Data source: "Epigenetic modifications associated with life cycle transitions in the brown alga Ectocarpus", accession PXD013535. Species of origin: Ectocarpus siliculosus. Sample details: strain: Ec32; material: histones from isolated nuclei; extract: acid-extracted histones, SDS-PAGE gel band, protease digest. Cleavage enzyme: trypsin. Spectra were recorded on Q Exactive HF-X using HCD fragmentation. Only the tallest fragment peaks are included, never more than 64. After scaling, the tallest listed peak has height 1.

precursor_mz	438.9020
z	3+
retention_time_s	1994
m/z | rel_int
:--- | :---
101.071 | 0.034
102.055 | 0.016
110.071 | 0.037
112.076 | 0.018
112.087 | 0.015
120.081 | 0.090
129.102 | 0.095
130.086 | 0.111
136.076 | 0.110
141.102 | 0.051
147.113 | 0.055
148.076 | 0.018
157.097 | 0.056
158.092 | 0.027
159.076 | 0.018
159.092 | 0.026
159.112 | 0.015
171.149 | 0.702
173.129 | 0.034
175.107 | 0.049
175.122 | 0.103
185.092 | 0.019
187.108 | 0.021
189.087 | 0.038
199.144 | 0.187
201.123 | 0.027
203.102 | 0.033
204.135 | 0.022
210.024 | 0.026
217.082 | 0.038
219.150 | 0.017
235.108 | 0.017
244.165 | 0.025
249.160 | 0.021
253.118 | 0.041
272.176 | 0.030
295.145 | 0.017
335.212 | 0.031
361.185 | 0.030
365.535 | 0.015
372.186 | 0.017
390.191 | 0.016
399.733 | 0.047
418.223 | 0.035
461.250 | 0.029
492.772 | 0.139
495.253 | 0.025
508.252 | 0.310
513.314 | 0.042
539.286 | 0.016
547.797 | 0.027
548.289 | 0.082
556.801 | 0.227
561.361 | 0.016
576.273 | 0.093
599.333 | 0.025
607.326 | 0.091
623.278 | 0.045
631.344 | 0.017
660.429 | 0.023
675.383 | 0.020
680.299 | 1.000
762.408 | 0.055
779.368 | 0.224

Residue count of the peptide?
10 residues in total.

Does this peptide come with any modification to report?
Negative.

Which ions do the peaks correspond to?
Imm-Q at 101.07; Imm-E at 102.06; Imm-R-NH3 at 112.09; y1-NH3 at 158.09; Imm-W at 159.09; a2 at 175.11; y1 at 175.12; b2-H2O at 185.09; b2 at 203.10; y5++ at 335.21; y6++ at 399.73; y7++ at 492.77; y4 at 513.31; y8-H2O++ at 547.80; y8-NH3++ at 548.29; y8++ at 556.80; y9++ at 607.33

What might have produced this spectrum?
TTQWERPLQR
Certainty: confident, 99%
Next best: none found
Probable co-eluting peptide: VVGDFGER (2+), giving b2 at 199.14; y3 at 361.19; y4 at 508.25; y5 at 623.28; y6 at 680.30; y7 at 779.37